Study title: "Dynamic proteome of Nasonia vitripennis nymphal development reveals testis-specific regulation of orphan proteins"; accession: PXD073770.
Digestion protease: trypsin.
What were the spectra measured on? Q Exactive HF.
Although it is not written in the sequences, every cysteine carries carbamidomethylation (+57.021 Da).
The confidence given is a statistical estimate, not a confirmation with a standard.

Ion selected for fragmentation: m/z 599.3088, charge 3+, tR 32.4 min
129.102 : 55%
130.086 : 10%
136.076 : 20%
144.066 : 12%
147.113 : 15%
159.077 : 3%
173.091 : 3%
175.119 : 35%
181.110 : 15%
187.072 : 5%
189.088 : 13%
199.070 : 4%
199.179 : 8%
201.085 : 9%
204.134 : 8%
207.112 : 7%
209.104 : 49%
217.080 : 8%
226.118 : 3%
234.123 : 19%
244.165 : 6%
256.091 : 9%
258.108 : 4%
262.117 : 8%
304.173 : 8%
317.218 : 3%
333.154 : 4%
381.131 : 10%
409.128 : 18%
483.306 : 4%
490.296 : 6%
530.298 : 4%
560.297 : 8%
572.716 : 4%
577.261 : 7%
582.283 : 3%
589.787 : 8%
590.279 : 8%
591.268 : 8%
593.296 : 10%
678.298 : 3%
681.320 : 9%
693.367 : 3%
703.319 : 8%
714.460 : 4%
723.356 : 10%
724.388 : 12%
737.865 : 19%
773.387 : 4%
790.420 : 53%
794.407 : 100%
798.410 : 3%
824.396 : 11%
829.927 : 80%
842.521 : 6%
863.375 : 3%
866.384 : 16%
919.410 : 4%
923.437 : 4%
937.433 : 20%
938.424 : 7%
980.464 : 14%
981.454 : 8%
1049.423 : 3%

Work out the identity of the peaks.
ion	m/z
y1	175.12
a2	181.11
b2	209.10
b3-H2O	304.17
int. LNRV	483.31
y5	577.26
precursor-H2O 3+	593.30
y6	678.30
y12 2+	681.32
y13 2+	737.87
y14 2+	794.41
y15 2+	829.93
y8	863.38

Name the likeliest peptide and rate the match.
HALLNRVENATSEADR (prob. 0.99)

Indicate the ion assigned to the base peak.
m/z 794.407 is assigned as y14 2+, that is, the last 14 residues (LLNRVENATSEADR), charge 2+.

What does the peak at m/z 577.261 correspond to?
The m/z 577.261 peak is y5, meaning the last 5 residues (SEADR), charge 1+.

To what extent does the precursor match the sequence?
Expected m/z 599.3064; deviation +4.1 ppm.